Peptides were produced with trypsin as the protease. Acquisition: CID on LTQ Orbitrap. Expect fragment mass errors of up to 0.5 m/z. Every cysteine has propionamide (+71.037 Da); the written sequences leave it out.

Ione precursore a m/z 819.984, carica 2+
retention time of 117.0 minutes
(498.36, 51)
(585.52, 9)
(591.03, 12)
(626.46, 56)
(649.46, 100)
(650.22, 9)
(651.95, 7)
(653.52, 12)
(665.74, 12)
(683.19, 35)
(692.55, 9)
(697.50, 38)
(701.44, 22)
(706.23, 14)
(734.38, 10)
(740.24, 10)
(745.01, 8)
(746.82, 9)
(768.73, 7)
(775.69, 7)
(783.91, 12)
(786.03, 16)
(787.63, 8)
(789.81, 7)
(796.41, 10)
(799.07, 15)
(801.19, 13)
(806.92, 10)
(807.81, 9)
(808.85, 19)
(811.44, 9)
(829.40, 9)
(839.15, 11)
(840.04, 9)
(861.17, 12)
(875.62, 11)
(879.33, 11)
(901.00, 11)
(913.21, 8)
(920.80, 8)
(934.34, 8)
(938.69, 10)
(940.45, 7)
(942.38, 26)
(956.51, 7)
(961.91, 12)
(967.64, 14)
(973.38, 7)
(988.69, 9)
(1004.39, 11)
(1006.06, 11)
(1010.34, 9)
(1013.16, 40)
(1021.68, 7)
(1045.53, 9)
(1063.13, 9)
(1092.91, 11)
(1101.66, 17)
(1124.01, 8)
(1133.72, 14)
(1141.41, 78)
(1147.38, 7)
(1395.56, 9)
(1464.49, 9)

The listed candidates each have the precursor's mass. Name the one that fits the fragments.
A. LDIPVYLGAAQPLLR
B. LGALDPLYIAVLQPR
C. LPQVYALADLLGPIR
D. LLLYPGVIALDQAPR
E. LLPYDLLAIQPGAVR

A fits best.

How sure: almost certain, 99%
Ions assigned: y(12)++ 649.46, y(5) 626.46, y(4) 498.36, y(6) 697.50, b(6) 701.44, y(10) 1101.66, y(13)++ 706.23, b(7)-H2O 796.41, y(9) 938.69